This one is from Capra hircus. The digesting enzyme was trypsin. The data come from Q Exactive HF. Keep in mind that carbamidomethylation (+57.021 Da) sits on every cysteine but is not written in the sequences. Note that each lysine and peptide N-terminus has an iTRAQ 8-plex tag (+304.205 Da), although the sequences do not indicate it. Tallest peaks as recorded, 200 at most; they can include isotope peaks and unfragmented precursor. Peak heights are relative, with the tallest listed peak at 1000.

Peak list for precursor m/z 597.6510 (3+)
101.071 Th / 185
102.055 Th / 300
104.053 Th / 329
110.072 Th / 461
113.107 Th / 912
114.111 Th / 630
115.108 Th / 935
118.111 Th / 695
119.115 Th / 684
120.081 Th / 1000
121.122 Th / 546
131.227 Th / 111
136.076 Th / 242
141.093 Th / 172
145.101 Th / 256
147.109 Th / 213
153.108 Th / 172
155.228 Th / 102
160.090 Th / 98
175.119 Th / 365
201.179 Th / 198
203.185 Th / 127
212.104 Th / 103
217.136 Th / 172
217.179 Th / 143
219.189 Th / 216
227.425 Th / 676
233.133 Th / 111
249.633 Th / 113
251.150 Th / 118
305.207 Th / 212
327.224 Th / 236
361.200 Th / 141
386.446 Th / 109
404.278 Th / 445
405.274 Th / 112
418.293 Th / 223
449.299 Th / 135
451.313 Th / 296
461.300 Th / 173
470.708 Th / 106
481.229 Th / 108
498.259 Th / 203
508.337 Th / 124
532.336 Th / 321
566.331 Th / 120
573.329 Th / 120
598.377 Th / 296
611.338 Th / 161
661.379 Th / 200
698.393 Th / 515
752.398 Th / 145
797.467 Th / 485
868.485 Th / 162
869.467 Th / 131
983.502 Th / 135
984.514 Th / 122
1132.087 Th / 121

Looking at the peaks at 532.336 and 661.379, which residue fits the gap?
Observed 129.043, residue mass 129.043, matched to glutamate (E).

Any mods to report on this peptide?
No, none.

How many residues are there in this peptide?
Peptide length = 12 residues.

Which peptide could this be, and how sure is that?
1. VQEFDSGLLHWR (99%)

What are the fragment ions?
175.12 y1; 361.20 y2; 498.26 y3; 249.63 y3 2+; 611.34 y4; 868.49 y7; 983.50 y8; 404.28 b1; 532.34 b2; 661.38 b3; 481.23 y3-NH3; 101.07 immonium Q; 102.06 immonium E; 110.07 immonium H; 113.11 reporter ion; 114.11 reporter ion; 115.11 reporter ion; 118.11 reporter ion; 119.12 reporter ion; 121.12 reporter ion

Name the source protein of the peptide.
AT-rich interaction domain 1A (ARID1A, A0A452E5F7), residues 1834 to 1845 (other genes whose proteins hold it: 1).

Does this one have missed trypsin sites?
There are none.